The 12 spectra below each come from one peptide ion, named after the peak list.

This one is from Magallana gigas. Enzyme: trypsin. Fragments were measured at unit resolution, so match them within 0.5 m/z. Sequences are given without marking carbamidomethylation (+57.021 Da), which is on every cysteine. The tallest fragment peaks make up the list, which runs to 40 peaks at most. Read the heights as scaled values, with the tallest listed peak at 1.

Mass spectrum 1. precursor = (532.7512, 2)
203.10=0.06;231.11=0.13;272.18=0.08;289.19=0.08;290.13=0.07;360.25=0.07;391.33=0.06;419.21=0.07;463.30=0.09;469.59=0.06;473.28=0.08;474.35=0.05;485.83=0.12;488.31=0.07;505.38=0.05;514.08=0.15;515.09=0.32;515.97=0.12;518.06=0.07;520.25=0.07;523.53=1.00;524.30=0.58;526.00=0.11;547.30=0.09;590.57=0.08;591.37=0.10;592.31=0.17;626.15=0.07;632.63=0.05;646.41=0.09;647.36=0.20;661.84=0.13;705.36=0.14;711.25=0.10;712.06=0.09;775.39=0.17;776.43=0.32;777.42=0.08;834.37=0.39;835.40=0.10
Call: TEEIEAMNK
How sure: 0.99
Modifications: none
Calculated mass: 1063.4856 Da
Backbone bonds with an ion: 4 of 8
Assigned peaks: 463.30 [y4], 592.31 [y5], 705.36 [y6], 834.37 [y7], 231.11 [b2], 360.25 [b3], 473.28 [b4], 203.10 [a2], 523.53 [p-18(2+)], 835.40 [y7 iso1]

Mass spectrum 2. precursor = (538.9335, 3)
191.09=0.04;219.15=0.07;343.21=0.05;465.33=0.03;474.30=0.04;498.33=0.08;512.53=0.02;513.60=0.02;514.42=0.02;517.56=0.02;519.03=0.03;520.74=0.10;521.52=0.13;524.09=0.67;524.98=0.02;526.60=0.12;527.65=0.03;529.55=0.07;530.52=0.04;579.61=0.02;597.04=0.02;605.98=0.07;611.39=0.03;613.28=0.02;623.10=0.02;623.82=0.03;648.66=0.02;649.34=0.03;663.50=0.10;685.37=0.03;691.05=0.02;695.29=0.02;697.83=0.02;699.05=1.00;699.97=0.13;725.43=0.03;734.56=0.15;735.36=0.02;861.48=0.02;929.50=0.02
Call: FAADQELDNISVHR
How sure: 0.99
Modifications: none
Calculated mass: 1613.7798 Da
Backbone bonds with an ion: 7 of 13
Assigned peaks: 498.33 [y4], 611.39 [y5], 725.43 [y6], 605.98 [y10(2+)], 663.50 [y11(2+)], 699.05 [y12(2+)], 734.56 [y13(2+)], 219.15 [b2], 191.09 [a2]

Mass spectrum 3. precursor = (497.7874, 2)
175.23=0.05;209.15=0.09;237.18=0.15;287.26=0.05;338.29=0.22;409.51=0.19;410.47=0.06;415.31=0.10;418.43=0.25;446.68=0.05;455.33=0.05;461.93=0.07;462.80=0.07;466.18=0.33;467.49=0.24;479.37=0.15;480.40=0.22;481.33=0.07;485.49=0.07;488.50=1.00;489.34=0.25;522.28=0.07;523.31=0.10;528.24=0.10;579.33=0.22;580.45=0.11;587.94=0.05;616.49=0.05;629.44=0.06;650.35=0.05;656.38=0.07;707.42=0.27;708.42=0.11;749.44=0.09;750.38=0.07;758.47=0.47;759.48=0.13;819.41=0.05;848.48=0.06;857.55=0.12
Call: HVEVGQVVK
How sure: 0.99
Modifications: none
Calculated mass: 993.5607 Da
Backbone bonds with an ion: 7 of 8
Assigned peaks: 629.44 [y6], 758.47 [y7], 857.55 [y8], 237.18 [b2], 522.28 [b5], 650.35 [b6], 749.44 [b7], 848.48 [b8], 455.33 [y4-18], 209.15 [a2], 338.29 [a3], 488.50 [p-18(2+)], 759.48 [y7 iso1]

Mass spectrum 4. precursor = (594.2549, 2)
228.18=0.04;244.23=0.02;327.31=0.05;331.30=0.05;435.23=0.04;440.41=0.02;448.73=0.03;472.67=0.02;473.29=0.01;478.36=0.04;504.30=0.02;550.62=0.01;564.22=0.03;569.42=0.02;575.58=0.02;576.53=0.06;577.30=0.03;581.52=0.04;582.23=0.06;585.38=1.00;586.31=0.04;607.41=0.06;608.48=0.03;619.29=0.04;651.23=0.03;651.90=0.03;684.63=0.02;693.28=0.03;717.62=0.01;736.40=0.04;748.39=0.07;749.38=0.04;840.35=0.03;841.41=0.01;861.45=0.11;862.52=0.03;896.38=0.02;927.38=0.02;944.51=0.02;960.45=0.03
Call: QYCEEFSPK
How sure: 0.99
Modifications: only the fixed ones
Calculated mass: 1186.4965 Da
Backbone bonds with an ion: 6 of 8
Assigned peaks: 244.23 [y2], 331.30 [y3], 478.36 [y4], 607.41 [y5], 736.40 [y6], 896.38 [y7], 448.73 [y7(2+)], 944.51 [b7], 435.23 [b3-17], 564.22 [b4-17], 693.28 [b5-17], 840.35 [b6-17], 927.38 [b7-17], 585.38 [p-18(2+)], 841.41 [b6-17 iso1]

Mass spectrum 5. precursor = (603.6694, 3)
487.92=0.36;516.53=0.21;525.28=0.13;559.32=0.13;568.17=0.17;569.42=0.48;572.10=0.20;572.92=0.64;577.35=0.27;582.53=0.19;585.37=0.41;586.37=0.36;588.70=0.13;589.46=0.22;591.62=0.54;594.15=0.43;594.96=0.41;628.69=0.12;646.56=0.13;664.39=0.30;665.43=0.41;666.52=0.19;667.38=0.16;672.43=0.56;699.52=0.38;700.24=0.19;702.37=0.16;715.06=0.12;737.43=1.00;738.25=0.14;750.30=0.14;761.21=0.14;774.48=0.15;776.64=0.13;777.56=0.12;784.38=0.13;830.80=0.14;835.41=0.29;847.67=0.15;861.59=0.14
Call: IQNVPIPVLYPQDANK
How sure: 0.90
Modifications: none
Calculated mass: 1807.9832 Da
Backbone bonds with an ion: 5 of 15
Assigned peaks: 672.43 [y6], 835.41 [y7], 572.92 [y10(2+)], 784.38 [y14(2+)], 665.43 [b6], 861.59 [b8], 487.92 [b9(2+)], 569.42 [b10(2+)], 666.52 [b6 iso1]

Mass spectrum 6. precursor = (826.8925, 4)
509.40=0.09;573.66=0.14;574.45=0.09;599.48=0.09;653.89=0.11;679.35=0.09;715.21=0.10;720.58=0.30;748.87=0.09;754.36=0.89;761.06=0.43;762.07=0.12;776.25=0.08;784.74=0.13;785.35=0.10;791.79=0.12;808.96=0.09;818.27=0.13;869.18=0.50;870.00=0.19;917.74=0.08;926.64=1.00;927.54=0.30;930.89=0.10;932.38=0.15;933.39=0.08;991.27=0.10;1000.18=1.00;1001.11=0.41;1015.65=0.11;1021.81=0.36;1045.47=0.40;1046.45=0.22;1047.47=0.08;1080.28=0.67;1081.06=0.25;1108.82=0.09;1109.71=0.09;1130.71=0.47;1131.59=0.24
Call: LEFAHNYGITCFDSEYDQVIESIVGNRK
How sure: 0.90
Modifications: only the fixed ones
Calculated mass: 3303.5506 Da
Backbone bonds with an ion: 10 of 27
Assigned peaks: 1015.65 [y9], 679.35 [y12(2+)], 761.06 [y13(2+)], 869.18 [y15(2+)], 926.64 [y16(2+)], 1000.18 [y17(2+)], 1080.28 [y18(2+)], 720.58 [y18(3+)], 1130.71 [y19(2+)], 754.36 [y19(3+)], 1021.81 [y26(3+)], 932.38 [b8], 1045.47 [b9], 653.89 [b11(2+)], 933.39 [b8 iso1], 1046.45 [b9 iso1]

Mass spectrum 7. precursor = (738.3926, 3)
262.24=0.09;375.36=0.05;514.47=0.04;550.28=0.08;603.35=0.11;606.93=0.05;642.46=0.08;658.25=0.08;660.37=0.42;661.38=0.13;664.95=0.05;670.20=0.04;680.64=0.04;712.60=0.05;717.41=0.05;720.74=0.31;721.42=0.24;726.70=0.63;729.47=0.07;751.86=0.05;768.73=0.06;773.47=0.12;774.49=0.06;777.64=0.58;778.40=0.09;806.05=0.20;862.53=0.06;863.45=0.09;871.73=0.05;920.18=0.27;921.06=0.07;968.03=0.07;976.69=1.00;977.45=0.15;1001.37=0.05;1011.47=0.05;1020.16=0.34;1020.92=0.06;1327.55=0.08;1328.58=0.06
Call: QEDVSVQLEALDILGDLLSR
How sure: 0.99
Modifications: none
Calculated mass: 2212.1587 Da
Backbone bonds with an ion: 12 of 19
Assigned peaks: 262.24 [y2], 375.36 [y3], 603.35 [y5], 660.37 [y6], 773.47 [y7], 871.73 [y16(2+)], 658.25 [b6], 550.28 [b10(2+)], 606.93 [b11(2+)], 1327.55 [b12], 720.74 [b13(2+)], 777.64 [b14(2+)], 806.05 [b15(2+)], 863.45 [b16(2+)], 920.18 [b17(2+)], 976.69 [b18(2+)], 1020.16 [b19(2+)], 642.46 [y6-18], 862.53 [y16-18(2+)], 661.38 [y6 iso1], 774.49 [y7 iso1], 1328.58 [b12 iso1]

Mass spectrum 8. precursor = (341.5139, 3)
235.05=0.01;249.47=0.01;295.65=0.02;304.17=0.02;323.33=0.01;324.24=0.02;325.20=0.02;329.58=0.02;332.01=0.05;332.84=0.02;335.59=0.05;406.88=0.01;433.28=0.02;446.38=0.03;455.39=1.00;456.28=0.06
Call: IPHLEEER
How sure: 0.98
Modifications: none
Calculated mass: 1021.5193 Da
Backbone bonds with an ion: 3 of 7
Assigned peaks: 304.17 [y2], 433.28 [y3], 455.39 [y7(2+)]

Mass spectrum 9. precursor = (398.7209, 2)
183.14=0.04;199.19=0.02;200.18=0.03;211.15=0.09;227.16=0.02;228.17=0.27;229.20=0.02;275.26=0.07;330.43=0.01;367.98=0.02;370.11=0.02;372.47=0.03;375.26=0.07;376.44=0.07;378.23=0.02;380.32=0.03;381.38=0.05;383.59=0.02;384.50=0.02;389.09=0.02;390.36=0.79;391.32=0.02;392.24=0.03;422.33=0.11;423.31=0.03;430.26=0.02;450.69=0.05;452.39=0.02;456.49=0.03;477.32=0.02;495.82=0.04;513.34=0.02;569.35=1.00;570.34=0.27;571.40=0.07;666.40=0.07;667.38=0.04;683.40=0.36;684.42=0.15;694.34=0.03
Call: INFFGAK
How sure: 0.99
Modifications: none
Calculated mass: 795.4279 Da
Backbone bonds with an ion: 4 of 6
Assigned peaks: 275.26 [y3], 422.33 [y4], 569.35 [y5], 683.40 [y6], 228.17 [b2], 375.26 [b3], 666.40 [y6-17], 211.15 [b2-17], 423.31 [y4 iso1], 570.34 [y5 iso1], 667.38 [y6-17 iso1], 684.42 [y6 iso1]

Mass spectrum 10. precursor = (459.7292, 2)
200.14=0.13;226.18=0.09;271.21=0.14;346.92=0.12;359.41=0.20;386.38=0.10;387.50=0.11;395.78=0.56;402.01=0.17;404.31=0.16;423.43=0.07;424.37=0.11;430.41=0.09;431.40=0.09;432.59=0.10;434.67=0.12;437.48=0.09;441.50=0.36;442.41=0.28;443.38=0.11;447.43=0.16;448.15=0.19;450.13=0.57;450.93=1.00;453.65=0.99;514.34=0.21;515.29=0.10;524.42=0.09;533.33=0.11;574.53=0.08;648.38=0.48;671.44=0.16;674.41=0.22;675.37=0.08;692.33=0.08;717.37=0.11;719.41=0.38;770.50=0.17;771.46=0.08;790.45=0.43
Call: GAAADEGSLK
How sure: 0.99
Modifications: none
Calculated mass: 917.4454 Da
Backbone bonds with an ion: 5 of 9
Assigned peaks: 404.31 [y4], 533.33 [y5], 648.38 [y6], 719.41 [y7], 790.45 [y8], 395.78 [y8(2+)], 200.14 [b3], 271.21 [b4], 450.93 [p-18(2+)]

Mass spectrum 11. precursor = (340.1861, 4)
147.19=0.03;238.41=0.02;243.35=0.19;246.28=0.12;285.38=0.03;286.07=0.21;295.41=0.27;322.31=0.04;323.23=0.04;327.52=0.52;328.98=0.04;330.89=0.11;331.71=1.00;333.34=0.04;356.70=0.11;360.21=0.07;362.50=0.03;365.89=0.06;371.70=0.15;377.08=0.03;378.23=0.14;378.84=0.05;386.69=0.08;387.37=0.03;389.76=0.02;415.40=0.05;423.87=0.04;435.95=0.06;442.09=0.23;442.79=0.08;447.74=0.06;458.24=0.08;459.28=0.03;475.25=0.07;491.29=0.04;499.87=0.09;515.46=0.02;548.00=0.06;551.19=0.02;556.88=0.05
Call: KVQHYVQDNVK
How sure: 0.99
Modifications: none
Calculated mass: 1356.7150 Da
Backbone bonds with an ion: 5 of 10
Assigned peaks: 147.19 [y1], 246.28 [y2], 360.21 [y3], 378.23 [b6(2+)], 442.09 [b7(2+)], 295.41 [b7(3+)], 499.87 [b8(2+)], 458.24 [y4-17], 371.70 [b9(3+) or y9-18(3+)], 459.28 [y4-17 iso1]

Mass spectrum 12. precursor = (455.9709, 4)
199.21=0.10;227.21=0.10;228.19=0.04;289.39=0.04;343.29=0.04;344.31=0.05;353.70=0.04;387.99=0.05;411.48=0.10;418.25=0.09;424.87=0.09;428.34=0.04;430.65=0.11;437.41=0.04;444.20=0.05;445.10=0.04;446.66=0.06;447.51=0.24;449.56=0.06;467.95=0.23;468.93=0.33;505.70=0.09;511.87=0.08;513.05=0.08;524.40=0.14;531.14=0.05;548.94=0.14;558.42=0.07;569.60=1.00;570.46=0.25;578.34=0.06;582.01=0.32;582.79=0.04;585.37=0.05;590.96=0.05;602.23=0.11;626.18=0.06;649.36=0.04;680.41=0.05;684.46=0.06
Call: CQELKDILDKCNER
How sure: 0.99
Modifications: only the fixed ones
Calculated mass: 1819.8557 Da
Backbone bonds with an ion: 6 of 13
Assigned peaks: 578.34 [y4], 411.48 [y6(2+)], 467.95 [y7(2+)], 524.40 [y8(2+)], 582.01 [y9(2+)], 558.42 [b9(2+)], 418.25 [y3 or b3], 468.93 [y11(3+) or b11(3+)]